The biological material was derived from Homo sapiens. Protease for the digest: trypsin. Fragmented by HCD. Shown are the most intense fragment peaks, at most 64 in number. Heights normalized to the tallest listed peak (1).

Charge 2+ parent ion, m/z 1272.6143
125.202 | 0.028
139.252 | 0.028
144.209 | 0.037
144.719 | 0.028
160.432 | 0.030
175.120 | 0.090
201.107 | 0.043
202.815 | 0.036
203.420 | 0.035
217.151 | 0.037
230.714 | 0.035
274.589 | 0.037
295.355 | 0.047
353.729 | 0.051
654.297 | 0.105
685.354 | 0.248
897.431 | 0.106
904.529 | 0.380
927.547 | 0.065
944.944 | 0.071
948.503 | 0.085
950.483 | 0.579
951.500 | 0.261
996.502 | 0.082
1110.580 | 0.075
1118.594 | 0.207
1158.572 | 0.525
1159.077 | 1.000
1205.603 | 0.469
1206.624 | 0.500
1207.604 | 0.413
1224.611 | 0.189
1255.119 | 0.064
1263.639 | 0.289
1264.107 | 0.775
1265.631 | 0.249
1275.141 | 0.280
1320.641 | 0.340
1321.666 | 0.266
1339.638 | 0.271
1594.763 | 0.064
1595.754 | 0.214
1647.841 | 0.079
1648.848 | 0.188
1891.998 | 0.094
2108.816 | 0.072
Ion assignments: 175.120 [y1], 201.107 [a2], 654.297 [b7], 685.354 [y5], 897.431 [b10], 950.483 [y8], 996.502 [b11], 1118.594 [y10], 1158.572 [y23++], 1159.077 [y23++ 13C], 1205.603 [y11], 1224.611 [b13], 1263.639 [prec-H2O++], 1264.107 [prec-NH3++], 1320.641 [y12], 1339.638 [b14], 1594.763 [b17], 1647.841 [y15]
Likeliest peptide: MPPGAEAGSVVLDDSPAPPAPFEHR (fairly confident, 90%)
Modified residues: none; Mass error: +1.0 ppm; Explained intensity: 60%; Bonds covered: 10 of 24; Source protein: Myosin light chain kinase 3 (MYLK3, Q32MK0); Protein positions: 476-500; Protein's organism: Homo sapiens; Observed mass: 2543.214 Da; Order not fixed by the main ion series: M1-P2, P3-A7, G8-V10, L12-D13, P16-A17, P18-A20, P21-H24